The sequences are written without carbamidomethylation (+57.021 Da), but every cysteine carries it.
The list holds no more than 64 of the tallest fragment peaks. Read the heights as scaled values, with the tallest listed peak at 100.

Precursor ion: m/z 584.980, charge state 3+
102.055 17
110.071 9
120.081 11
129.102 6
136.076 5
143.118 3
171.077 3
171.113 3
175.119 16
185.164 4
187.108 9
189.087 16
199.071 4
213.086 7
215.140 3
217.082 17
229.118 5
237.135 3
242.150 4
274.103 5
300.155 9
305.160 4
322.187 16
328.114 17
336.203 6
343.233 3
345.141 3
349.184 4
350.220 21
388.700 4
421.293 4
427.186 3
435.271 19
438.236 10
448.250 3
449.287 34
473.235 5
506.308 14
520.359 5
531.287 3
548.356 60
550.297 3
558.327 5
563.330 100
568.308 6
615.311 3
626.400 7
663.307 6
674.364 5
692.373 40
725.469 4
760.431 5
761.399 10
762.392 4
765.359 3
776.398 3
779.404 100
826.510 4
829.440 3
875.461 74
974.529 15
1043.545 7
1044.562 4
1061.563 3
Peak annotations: y5 = 563.330, y7 = 779.404, b8 = 875.461, b5 = 548.356, y6 = 692.373, b4 = 449.287, b3 = 350.220, y3 = 435.271, internal PDD = 328.114, imm. E = 102.055, internal SE = 217.082, internal SE-CO = 189.087, y2 = 322.187, y1 = 175.119, b9 = 974.529, y4 = 506.308, imm. F = 120.081, y7-H2O = 761.399, b8²⁺ = 438.236, imm. H = 110.071, internal VS = 187.108, b10-H2O = 1043.545, internal PD = 213.086, internal HVV = 336.203, a5 = 520.359, y6-H2O = 674.364, internal SEG = 274.103, b7 = 760.431, y2-NH3 = 305.160, a4 = 421.293, internal SE-H2O = 199.071, a2 = 185.164, internal GAL = 242.150, b12-H2O²⁺ = 615.311, internal HV = 237.135, internal VPDD = 427.186, b10²⁺ = 531.287, b10 = 1061.563, internal SEGA = 345.141
Call: VLHVVPDDVSEGALFR - secure, 99%
Mods: none | Monoisotopic mass: 1751.9206 Da | Backbone bonds with an ion: 12 of 15 | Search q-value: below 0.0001 | Precursor neutral mass: 1751.918 Da | Stretches of unproven order: V1-H3, P6-D7

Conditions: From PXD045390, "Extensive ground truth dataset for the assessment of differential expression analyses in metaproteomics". Peptides were produced with trypsin as the protease. Fragmentation: HCD; instrument: Orbitrap Exploris 480.